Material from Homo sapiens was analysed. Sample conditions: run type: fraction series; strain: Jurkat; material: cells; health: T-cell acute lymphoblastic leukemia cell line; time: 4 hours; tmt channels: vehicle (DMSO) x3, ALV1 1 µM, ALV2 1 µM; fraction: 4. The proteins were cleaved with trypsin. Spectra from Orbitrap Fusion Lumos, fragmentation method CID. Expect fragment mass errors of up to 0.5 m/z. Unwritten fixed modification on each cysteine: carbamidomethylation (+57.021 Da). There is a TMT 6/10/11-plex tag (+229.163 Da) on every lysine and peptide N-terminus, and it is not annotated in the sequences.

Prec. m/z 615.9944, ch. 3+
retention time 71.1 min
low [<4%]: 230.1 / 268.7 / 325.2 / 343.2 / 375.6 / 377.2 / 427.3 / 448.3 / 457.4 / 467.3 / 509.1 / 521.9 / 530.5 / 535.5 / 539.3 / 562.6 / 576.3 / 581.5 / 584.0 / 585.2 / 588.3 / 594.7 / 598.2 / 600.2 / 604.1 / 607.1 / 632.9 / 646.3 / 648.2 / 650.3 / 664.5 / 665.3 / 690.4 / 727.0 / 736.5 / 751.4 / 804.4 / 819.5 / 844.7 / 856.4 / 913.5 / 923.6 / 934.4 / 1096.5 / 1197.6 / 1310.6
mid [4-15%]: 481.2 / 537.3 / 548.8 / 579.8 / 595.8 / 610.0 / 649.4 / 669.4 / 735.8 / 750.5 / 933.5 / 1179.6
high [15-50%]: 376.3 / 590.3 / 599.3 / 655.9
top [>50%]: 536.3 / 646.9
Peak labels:
376.3	y1+ +K
536.3	y2+ +C
268.7	y2++
649.4	y3+ +L
325.2	y3++
750.5	y4+ +T
457.4	y5++ +Y
804.4	b6+
933.5	b7+ +E
1096.5	b8+ +Y
548.8	b8++
1197.6	b9+ +T
599.3	b9++
1310.6	b10+ +L
655.9	b10++
735.8	b11++ +C
1179.6	b9-H2O+
590.3	b9-H2O++
646.9	b10-H2O++
727.0	b11-H2O++
610.0	p-H2O+++
377.2	y1+ isotope
537.3	y2+ isotope
650.3	y3+ isotope
751.4	y4+ isotope
934.4	b7+ isotope
Proposed peptides:
1. GITSSEEYTLCK (prob. 0.99)
Explained intensity: 79% | Bond coverage: 6 of 11 | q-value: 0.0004 | From protein: Probable helicase with zinc finger domain (HELZ, P42694) | Residues: 174-185 | Species: Homo sapiens | Neutral mass: 1844.961 Da